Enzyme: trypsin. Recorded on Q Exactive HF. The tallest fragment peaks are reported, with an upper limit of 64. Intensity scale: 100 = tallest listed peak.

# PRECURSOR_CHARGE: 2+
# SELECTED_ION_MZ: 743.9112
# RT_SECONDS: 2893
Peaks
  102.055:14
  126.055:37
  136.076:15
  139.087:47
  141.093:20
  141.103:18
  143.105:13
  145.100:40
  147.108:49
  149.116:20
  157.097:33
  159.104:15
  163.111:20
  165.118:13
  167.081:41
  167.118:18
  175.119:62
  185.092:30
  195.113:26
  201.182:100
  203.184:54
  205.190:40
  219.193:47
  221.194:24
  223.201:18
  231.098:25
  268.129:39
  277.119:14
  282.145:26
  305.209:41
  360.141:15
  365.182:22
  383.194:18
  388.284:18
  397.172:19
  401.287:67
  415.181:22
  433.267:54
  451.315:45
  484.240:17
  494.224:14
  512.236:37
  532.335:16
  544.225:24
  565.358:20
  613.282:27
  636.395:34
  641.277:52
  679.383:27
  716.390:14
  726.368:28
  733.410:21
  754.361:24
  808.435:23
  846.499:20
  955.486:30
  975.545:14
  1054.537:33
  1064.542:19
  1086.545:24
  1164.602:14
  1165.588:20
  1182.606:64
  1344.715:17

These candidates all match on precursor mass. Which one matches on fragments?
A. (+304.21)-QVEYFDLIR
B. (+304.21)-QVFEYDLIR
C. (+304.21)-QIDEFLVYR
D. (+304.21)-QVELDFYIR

Answer: B ((+304.21)-QVFEYDLIR). Compare the matched b and y ions: 7 for A, 9 for B, 3 for C and 5 for D.

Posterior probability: 0.95
Peak annotations: 102.055 -> E immonium, 136.076 -> Y immonium, 175.119 -> y1, 401.287 -> y3, 433.267 -> b1, 532.335 -> b2, 679.383 -> y5, 808.435 -> b4, 955.486 -> y7, 1054.537 -> y8, 1086.545 -> b6, 1182.606 -> b7-17